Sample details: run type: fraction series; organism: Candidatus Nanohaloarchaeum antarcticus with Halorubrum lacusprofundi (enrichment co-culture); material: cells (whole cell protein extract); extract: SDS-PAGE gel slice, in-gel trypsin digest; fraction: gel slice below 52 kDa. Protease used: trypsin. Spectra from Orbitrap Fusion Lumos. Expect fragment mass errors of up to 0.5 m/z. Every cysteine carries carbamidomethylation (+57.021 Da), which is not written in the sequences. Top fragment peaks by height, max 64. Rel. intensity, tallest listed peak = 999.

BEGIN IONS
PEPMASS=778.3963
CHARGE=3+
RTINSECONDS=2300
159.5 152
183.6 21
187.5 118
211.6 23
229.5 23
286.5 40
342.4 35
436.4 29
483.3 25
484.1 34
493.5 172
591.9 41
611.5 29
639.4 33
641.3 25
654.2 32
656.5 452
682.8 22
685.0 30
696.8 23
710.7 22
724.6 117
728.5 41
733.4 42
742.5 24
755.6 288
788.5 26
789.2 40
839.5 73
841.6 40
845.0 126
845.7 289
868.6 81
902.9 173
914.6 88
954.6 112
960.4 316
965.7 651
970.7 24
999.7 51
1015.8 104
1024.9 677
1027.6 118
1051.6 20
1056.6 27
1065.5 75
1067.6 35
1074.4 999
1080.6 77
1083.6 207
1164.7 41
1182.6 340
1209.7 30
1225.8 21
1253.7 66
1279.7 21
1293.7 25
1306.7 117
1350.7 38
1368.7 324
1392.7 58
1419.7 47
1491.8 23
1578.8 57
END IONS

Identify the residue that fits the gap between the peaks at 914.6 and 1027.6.
A residue mass of 113.1, that of leucine or isoleucine (L/I), matches the observed gap of 113.0.

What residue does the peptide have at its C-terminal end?
Arginine, symbol R.

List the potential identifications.
SVVEDDLRLPEDPLVYGFGGR
Confidence: very high, 99%

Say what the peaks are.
{"436.4": "y4", "493.5": "y5", "656.5": "y6", "755.6": "y7", "868.6": "y8", "965.7": "y9", "1080.6": "y10", "1209.7": "y11", "1306.7": "y12", "654.2": "y12^2", "1419.7": "y13", "788.5": "y14^2", "845.0": "y15^2", "902.9": "y16^2", "960.4": "y17^2", "1024.9": "y18^2", "1074.4": "y19^2", "187.5": "b2", "914.6": "b8", "1027.6": "b9", "1253.7": "b11", "1368.7": "b12", "685.0": "b12^2", "733.4": "b13^2", "1578.8": "b14", "839.5": "b15^2", "1051.6": "b19^2", "639.4": "y6-NH3", "1015.8": "y18-H2O^2", "1350.7": "b12-H2O", "724.6": "b13-H2O^2", "999.7": "a9"}

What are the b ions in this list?
b2, b8, b9, b11, b12, b13, b14, b15 and b19.

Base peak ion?
Ion: y19^2. m/z: 1074.4. Corresponds to the last 19 residues (VEDDLRLPEDPLVYGFGGR), charge 2+.

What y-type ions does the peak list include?
y4, y5, y6, y7, y8, y9, y10, y11, y12, y13, y14, y15, y16, y17, y18 and y19.

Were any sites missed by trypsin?
The peptide has 1, after R8.